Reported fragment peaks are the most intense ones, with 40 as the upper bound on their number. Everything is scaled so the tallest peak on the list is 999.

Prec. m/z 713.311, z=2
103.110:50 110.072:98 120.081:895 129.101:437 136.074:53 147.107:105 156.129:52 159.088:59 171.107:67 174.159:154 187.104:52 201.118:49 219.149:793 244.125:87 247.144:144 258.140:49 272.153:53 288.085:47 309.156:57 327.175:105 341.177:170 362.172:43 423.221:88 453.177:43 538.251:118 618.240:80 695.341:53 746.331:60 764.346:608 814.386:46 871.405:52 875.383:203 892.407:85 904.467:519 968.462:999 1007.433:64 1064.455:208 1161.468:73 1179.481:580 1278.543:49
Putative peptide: FVDGDQPEDFEK
Certainty: 0.99
Mods: none | Elemental formula: C63H88N14O24 | Monoisotopic mass: 1424.6096 Da | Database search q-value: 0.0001 | Observed mass: 1424.607 Da | Residues whose order the peaks leave open: P7-E8, F10-K12
Ion assignments:
103.110 50 unknown
110.072 98 unknown
120.081 895 immonium F
129.101 437 y1-18
136.074 53 unknown
147.107 105 unknown
156.129 52 unknown
159.088 59 unknown
171.107 67 unknown
174.159 154 unknown
187.104 52 unknown
201.118 49 unknown
219.149 793 a2
244.125 87 unknown
247.144 144 b2
258.140 49 unknown
272.153 53 unknown
288.085 47 DGD internal
309.156 57 unknown
327.175 105 unknown
341.177 170 unknown
362.172 43 b3
423.221 88 y3
453.177 43 unknown
538.251 118 y4
618.240 80 PEDFE internal
695.341 53 unknown
746.331 60 y6-18
764.346 608 y6
814.386 46 unknown
871.405 52 unknown
875.383 203 y7-17
892.407 85 y7
904.467 519 unknown
968.462 999 unknown
1007.433 64 y8
1064.455 208 y9
1161.468 73 y10-18
1179.481 580 y10
1278.543 49 y11

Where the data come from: enzyme=trypsin.